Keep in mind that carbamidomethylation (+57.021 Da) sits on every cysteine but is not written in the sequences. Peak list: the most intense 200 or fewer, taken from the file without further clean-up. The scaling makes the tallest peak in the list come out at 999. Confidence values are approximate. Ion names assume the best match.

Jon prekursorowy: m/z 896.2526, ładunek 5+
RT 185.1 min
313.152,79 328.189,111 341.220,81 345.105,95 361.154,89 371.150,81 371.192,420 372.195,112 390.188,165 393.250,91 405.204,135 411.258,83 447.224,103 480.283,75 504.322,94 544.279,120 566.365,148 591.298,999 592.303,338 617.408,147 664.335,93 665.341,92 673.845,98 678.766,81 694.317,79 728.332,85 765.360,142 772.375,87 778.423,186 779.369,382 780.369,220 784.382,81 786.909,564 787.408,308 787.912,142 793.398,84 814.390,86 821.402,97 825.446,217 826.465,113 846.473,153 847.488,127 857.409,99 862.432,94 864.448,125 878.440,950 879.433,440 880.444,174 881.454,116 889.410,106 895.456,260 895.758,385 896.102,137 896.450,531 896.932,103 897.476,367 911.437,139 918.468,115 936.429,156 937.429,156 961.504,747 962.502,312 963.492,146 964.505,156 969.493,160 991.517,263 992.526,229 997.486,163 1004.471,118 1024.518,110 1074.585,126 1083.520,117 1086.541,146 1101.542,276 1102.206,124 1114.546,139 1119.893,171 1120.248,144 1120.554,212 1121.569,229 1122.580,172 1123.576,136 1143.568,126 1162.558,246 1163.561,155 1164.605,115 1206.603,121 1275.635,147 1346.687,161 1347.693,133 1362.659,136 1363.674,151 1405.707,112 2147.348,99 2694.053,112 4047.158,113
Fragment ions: 878.440 is b8; 961.504 is y8; 779.369 is b7; 962.502 is y8 M+1; 1101.542 is b30 3+; 991.517 is b9; 992.526 is b9 M+1; 780.369 is b7 M+1; 1120.554 is b10; 1119.893 is y30 3+; 390.188 is b7 2+; 997.486 is b18 2+; 1346.687 is y12; 846.473 is y7; 617.408 is y5; 1086.541 is y19 2+; 1347.693 is y12 M+1; 1074.585 is y9; 328.189 is int IDV; 673.845 is y12 2+; 345.105 is int DND; 504.322 is y4; 664.335 is b6
Best candidate: LGEHNIDVLEGNEQFINAAKIITHPN(deam)FN(deam)GNTLDNDIMLIK, 0.75; other, 0.25
Measured neutral mass: 4476.227 Da

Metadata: The digesting enzyme was trypsin. Note that the data were acquired on Q Exactive HF with HCD fragmentation.